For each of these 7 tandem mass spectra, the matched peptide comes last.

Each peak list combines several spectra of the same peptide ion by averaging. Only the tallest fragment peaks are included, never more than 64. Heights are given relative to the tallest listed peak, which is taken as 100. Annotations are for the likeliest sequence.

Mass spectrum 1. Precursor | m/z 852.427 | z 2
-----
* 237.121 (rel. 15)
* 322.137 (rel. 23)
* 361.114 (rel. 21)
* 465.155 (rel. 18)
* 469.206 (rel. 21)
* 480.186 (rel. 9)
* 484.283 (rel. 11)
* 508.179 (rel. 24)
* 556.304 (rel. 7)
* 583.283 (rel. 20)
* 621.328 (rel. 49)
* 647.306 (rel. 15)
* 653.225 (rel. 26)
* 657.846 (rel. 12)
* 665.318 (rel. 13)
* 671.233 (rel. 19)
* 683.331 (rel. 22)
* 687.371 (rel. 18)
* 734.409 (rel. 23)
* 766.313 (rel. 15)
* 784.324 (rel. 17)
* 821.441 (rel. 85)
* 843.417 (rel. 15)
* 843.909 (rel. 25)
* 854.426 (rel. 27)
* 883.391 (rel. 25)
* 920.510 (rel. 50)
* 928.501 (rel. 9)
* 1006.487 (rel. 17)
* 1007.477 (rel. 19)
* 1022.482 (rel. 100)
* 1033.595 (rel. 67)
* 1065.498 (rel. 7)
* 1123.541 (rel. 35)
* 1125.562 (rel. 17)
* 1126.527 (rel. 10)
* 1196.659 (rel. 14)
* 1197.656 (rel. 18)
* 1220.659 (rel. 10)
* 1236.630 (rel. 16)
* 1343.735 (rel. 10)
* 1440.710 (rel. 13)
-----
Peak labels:
mz,ion
621.328,y5
734.409,y6
821.441,y7
920.510,y8
1033.595,y9
1196.659,y10
361.114,b3
508.179,b4
784.324,b6
883.391,b7
653.225,b5-H2O
766.313,b6-H2O
1065.498,b9-H2O
480.186,a4
843.417,precursor-H2O²⁺
843.909,precursor-NH3²⁺
1197.656,y10+i
Possible peptides:
* EC(+57.02)AFYLVSLPVSYR, probability 99%

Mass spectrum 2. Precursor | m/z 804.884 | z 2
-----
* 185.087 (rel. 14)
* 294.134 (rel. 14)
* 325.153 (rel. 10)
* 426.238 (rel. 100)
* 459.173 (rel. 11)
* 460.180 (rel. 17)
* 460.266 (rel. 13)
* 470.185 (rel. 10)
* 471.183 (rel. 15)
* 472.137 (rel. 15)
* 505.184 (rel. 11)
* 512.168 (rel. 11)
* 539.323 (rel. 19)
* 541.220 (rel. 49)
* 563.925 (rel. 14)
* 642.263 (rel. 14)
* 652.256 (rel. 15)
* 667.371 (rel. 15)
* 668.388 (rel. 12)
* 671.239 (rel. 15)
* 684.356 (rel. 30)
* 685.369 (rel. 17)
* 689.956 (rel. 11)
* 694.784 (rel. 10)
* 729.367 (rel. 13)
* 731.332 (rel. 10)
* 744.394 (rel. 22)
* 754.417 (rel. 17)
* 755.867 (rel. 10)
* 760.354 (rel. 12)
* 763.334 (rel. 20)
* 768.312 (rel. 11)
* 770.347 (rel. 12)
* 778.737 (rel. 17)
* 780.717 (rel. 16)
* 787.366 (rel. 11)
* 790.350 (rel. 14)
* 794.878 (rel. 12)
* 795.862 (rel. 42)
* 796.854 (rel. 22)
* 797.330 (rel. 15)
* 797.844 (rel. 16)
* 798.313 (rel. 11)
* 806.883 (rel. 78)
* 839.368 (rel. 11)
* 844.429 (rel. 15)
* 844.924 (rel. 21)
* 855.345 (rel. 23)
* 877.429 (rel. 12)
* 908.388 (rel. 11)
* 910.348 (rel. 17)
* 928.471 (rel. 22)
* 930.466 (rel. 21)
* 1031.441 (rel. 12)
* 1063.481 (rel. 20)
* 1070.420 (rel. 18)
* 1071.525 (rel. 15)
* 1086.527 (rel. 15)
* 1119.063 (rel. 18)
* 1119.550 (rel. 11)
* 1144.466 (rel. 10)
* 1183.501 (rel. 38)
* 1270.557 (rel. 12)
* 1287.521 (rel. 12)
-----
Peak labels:
mz,ion
426.238,y4
539.323,y5
667.371,y6
754.417,y7
928.471,y9
1086.527,y11
731.332,y16²⁺
768.312,b9
855.345,b10
1070.420,b12
1183.501,b13
505.184,b6-H2O
795.862,precursor-H2O²⁺
Possible peptides:
* FGSSSGSASSSQLPPGR, probability 99%

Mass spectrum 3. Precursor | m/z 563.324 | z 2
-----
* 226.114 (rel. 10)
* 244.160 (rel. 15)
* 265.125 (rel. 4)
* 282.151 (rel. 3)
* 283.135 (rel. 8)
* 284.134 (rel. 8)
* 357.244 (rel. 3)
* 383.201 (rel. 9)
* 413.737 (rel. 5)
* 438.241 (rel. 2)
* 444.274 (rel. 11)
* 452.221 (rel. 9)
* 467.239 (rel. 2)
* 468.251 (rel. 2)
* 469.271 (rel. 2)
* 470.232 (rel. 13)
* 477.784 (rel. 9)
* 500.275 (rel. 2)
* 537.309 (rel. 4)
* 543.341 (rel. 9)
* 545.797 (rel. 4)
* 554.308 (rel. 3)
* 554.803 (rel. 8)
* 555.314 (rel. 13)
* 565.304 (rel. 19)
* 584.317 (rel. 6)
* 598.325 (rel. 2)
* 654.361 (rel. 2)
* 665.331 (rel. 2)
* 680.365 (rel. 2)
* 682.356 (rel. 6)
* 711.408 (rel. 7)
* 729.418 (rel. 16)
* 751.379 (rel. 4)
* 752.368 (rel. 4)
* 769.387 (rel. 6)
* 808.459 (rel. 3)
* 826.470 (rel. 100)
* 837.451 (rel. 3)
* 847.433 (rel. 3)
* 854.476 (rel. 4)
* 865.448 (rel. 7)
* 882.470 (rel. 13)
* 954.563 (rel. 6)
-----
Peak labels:
mz,ion
244.160,y2
357.244,y3
444.274,y4
543.341,y5
729.418,y6
826.470,y7
413.737,y7²⁺
954.563,y8
477.784,y8²⁺
682.356,b6
769.387,b7
882.470,b8
711.408,y6-H2O
808.459,y7-H2O
469.271,y8-NH3²⁺
282.151,b3-H2O
283.135,b3-NH3
665.331,b6-NH3
751.379,b7-H2O
752.368,b7-NH3
865.448,b8-NH3
654.361,a6
854.476,a8
554.308,precursor-H2O²⁺
554.803,precursor-NH3²⁺
284.134,internal PW
383.201,internal PWV
470.232,internal PWVS
680.365,internal PWVSLP
Possible peptides:
* GNKPWVSLPK, probability 99%

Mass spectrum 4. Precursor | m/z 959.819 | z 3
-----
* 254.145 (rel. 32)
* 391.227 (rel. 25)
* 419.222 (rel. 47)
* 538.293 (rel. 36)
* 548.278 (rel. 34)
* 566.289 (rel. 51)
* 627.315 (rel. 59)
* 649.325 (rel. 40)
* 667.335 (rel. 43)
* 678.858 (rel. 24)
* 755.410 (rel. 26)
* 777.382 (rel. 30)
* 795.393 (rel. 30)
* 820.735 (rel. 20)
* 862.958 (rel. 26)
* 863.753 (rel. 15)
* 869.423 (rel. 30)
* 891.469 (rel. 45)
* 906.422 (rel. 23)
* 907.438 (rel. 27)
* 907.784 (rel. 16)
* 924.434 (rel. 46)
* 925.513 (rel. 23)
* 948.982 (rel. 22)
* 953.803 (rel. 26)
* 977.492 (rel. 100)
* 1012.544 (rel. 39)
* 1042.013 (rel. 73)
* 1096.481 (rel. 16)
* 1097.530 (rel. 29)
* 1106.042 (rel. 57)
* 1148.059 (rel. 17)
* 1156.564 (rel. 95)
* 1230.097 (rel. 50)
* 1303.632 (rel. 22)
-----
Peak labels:
mz,ion
627.315,y6
755.410,y7
925.513,y9
1012.544,y10
678.858,y14²⁺
862.958,y18²⁺
891.469,y19²⁺
948.982,y20²⁺
977.492,y21²⁺
1042.013,y22²⁺
1106.042,y23²⁺
1156.564,y24²⁺
1230.097,y25²⁺
1303.632,y26²⁺
869.423,y26³⁺
419.222,b4
566.289,b5
667.335,b6
795.393,b7
924.434,b8
1096.481,b10
1097.530,y23-NH3²⁺
1148.059,y24-NH3²⁺
254.145,b3-H2O
548.278,b5-H2O
649.325,b6-H2O
777.382,b7-H2O
906.422,b8-H2O
391.227,a4
538.293,a5
953.803,precursor-H2O³⁺
Possible peptides:
* GTIFFTQEGDGPTAVTGSVSGLKPGLHGF, probability 99%

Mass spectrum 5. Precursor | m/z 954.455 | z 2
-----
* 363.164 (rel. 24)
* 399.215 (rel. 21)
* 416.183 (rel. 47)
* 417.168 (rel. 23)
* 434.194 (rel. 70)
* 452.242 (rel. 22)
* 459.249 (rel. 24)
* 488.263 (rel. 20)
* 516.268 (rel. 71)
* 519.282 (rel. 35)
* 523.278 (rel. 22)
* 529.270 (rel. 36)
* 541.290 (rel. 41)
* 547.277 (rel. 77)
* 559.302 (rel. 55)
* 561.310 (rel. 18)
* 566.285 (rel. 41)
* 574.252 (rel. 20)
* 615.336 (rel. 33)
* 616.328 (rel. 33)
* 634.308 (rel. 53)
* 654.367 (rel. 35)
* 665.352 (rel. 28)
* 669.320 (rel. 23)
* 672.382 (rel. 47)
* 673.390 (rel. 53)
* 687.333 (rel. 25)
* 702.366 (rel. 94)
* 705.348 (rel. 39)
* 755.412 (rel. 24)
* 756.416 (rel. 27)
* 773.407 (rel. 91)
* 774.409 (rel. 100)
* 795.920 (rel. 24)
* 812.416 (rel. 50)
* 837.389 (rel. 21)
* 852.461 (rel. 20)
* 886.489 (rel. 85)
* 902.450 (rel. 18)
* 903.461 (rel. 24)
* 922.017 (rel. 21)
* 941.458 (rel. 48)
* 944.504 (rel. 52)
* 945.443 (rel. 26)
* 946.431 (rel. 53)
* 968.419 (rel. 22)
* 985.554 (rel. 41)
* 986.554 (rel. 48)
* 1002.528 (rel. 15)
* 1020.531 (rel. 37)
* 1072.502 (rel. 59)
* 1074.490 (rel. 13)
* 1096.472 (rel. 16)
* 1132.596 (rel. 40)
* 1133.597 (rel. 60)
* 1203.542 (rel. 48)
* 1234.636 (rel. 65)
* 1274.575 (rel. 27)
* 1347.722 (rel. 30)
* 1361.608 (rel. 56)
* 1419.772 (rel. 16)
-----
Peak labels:
mz,ion
452.242,y4
566.285,y5
665.352,y6
812.416,y7
941.458,y8
1072.502,y9
1203.542,y10
1274.575,y11
1361.608,y12
363.164,b3
434.194,b4
547.277,b5
634.308,b6
705.348,b7
1096.472,b10
416.183,b4-H2O
417.168,b4-NH3
529.270,b5-H2O
687.333,b7-H2O
519.282,a5
945.443,precursor-H2O²⁺
Possible peptides:
* FNTAISAMMEFVNAAYK, probability 99%

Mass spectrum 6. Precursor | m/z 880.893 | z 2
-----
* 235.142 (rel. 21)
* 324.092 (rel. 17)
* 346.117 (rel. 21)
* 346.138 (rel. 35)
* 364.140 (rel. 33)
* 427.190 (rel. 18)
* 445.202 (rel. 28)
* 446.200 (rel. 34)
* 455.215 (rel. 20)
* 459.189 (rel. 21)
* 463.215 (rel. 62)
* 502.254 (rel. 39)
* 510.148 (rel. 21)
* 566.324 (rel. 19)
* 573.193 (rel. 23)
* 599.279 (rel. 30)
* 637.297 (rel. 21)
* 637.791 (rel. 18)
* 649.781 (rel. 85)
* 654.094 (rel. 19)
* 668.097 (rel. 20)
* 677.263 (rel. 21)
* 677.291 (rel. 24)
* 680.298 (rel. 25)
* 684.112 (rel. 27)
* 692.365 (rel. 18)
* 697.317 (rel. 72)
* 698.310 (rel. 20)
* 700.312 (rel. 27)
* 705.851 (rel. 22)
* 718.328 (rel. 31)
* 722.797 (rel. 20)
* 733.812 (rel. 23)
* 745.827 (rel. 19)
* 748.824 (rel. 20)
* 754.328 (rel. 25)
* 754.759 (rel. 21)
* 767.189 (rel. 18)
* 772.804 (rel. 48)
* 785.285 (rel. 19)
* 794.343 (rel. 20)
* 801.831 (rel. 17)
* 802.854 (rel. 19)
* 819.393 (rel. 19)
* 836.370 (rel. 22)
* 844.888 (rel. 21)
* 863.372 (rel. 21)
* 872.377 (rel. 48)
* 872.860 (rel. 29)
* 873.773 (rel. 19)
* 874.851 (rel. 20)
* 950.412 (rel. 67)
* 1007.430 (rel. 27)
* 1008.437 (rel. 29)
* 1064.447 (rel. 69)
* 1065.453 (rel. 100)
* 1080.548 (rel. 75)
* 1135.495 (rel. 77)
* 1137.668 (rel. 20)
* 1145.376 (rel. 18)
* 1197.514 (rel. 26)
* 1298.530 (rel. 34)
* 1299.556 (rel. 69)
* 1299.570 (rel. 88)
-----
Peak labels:
mz,ion
502.254,y5
718.328,y7
950.412,y9
1007.430,y10
1064.447,y11
1135.495,y12
1298.530,y13
649.781,y13²⁺
364.140,b3
463.215,b4
697.317,b6
754.328,b7
700.312,y7-H2O
733.812,y15-H2O²⁺
346.138,b3-H2O
445.202,b4-H2O
872.377,precursor-NH3²⁺
698.310,b6+i
1008.437,y10+i
Possible peptides:
* FESVYAGGTMDTPNSGK, probability 99%

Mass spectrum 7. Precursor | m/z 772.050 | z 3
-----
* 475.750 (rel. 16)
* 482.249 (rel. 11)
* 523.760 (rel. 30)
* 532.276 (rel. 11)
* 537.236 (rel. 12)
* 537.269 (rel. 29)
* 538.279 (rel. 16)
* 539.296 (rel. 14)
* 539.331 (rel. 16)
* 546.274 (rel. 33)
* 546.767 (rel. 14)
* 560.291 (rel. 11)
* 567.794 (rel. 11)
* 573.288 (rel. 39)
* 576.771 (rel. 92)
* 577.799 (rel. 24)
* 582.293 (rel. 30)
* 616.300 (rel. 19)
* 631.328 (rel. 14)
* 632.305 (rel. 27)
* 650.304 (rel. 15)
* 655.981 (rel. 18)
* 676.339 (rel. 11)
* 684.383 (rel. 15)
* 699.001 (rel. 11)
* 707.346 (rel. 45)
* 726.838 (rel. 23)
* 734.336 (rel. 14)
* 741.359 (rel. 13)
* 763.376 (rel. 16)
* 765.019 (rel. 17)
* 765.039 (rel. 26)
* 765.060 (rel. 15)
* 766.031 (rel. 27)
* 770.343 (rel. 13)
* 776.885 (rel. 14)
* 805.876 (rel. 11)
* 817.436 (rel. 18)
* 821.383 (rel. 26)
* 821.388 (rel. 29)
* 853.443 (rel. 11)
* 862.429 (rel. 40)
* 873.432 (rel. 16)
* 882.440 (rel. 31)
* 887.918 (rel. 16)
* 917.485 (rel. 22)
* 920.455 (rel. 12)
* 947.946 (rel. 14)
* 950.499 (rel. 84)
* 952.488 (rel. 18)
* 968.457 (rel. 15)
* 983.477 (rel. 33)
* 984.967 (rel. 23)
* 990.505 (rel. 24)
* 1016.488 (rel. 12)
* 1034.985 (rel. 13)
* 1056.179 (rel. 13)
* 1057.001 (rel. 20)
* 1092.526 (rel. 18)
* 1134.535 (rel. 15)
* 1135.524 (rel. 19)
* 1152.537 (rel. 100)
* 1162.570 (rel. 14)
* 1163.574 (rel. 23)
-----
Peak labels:
mz,ion
707.346,y7
821.388,y8
968.457,y9
1152.537,y11
576.771,y11²⁺
726.838,y14²⁺
616.300,b6
763.376,b7
862.429,b8
990.505,b9
546.274,b10²⁺
1162.570,b11
1134.535,y11-H2O
1135.524,y11-NH3
537.269,b10-H2O²⁺
887.918,b17-NH3²⁺
766.031,precursor-H2O³⁺
734.336,internal PFDFVQ
546.767,b10²⁺+i
Possible peptides:
* GAKPFDFVQTAPSFNPSSTTSK, probability 90%

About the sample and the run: The sample was prepared from Zea mays. Fragmented by CID.